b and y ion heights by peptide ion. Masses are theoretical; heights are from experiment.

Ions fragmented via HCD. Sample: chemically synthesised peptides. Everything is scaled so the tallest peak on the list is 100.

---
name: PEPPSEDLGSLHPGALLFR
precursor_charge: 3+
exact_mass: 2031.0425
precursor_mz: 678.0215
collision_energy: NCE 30
mz_values: [175.119, 227.103, 322.187, 324.155, 387.237, 435.271, 455.767, 548.355, 555.825, 584.335, 619.393, 630.299, 640.877, 676.414, 698.391, 762.912, 773.467, 806.428, 854.954, 855.938, 903.481, 910.526, 1122.531, 1167.663, 1280.747]
intensity_values: [7, 57, 2, 4, 42, 3, 11, 3, 2, 7, 3, 3, 12, 11, 6, 4, 100, 13, 42, 18, 86, 8, 2, 3, 2]
assignment: ["y1", "b2", "y2", "b3", "y7++", "y3", "y8++", "y4", "y10++", "y11++", "y5", "b12++", "y12++", "y6", "y13++", "y14++", "y7", "y15++", "y16++", "b17++", "y17++", "y8", "b11", "y11", "y12"]

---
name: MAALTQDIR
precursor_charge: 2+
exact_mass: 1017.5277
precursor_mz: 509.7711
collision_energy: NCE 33
mz_values: [175.119, 203.085, 266.148, 274.122, 288.203, 316.672, 373.214, 387.206, 403.230, 408.732, 444.251, 488.254, 531.289, 632.336, 731.339, 745.420, 816.457, 887.495]
intensity_values: [13, 75, 1, 72, 73, 3, 3, 4, 8, 1, 1, 1, 21, 92, 1, 50, 100, 47]
assignment: ["y1", "b2", "y4++", "b3", "y2", "y5++", "y6++", "b4", "y3", "y7++", "y8++", "b5", "y4", "y5", "b7", "y6", "y7", "y8"]

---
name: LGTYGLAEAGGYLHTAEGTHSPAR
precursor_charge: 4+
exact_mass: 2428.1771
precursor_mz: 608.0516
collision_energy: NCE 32
mz_values: [171.113, 175.119, 246.156, 272.160, 284.154, 334.677, 343.209, 363.188, 388.523, 426.218, 427.709, 430.241, 435.224, 463.228, 480.572, 492.245, 499.580, 513.752, 518.587, 542.266, 567.300, 582.281, 585.280, 608.959, 638.823, 646.654, 665.661, 668.347, 676.366, 702.351, 720.015, 720.355, 725.369, 748.866, 753.698, 777.376, 788.394, 805.409, 812.895, 854.411, 877.416, 912.935, 925.449, 969.477, 990.489, 997.988, 1026.496, 1079.519, 1163.555, 1276.639]
intensity_values: [46, 6, 1, 29, 10, 1, 22, 9, 6, 4, 3, 24, 3, 6, 3, 8, 4, 16, 16, 34, 12, 39, 13, 32, 19, 6, 9, 4, 1, 1, 3, 13, 15, 17, 1, 79, 2, 3, 100, 10, 50, 67, 17, 7, 1, 16, 24, 2, 14, 3]
assignment: ["b2", "y1", "y2", "b3", "y5++", "y6++", "y3", "y7++", "y11+++", "y12+++", "y8++", "y4", "b4", "y9++", "y13+++", "b5", "y14+++", "y10++", "y15+++", "y16+++", "y5", "y11++", "y17+++", "y18+++", "y12++", "y19+++", "y20+++", "y6", "b7", "b14++", "y21+++", "y13++", "y7", "y14++", "y22+++", "y15++", "b16++", "b8", "y16++", "y8", "y17++", "y18++", "y9", "y19++", "b11", "y20++", "y10", "y21++", "y11", "y12"]